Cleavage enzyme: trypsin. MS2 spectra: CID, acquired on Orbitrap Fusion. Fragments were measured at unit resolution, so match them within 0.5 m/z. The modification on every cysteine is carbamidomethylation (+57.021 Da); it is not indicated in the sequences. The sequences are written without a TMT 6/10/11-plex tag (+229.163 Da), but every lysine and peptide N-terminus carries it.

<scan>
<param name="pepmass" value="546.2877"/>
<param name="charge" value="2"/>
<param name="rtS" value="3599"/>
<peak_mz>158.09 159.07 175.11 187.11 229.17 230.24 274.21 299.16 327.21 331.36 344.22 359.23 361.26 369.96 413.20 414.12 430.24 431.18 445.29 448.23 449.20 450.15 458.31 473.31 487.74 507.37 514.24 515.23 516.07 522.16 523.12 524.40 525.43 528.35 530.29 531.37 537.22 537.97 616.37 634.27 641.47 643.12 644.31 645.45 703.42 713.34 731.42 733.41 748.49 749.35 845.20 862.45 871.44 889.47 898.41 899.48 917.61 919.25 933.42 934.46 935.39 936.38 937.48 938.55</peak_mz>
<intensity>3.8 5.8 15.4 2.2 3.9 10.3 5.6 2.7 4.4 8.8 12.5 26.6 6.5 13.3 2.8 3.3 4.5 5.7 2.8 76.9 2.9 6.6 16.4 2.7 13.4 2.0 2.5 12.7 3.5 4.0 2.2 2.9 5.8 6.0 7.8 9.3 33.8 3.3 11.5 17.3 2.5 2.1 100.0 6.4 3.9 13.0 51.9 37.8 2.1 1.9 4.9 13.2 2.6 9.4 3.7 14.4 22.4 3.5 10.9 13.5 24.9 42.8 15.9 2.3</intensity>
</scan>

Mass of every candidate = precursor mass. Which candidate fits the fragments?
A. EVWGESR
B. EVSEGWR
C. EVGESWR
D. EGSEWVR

Answer: C
Matched b and y ions per candidate: 8 for A, 9 for B, 11 for C and 5 for D.

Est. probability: 0.99
Fragment ions: 158.09 -> y1-NH3 | 159.07 -> Imm-W | 175.11 -> y1 | 331.36 -> a1 | 344.22 -> y2-NH3 | 359.23 -> b1 | 361.26 -> y2 | 431.18 -> y3-NH3 | 448.23 -> y3 | 449.20 -> y3 M+1 | 458.31 -> b2 | 515.23 -> b3 | 516.07 -> b3 M+1 | 537.22 -> parent-H2O^2+ | 616.37 -> a4 or y5-H2O | 634.27 -> y5 | 644.31 -> b4 | 645.45 -> b4 M+1 | 703.42 -> a5 | 713.34 -> b5-H2O | 731.42 -> b5 | 733.41 -> y6 | 889.47 -> a6 | 899.48 -> b6-H2O | 917.61 -> b6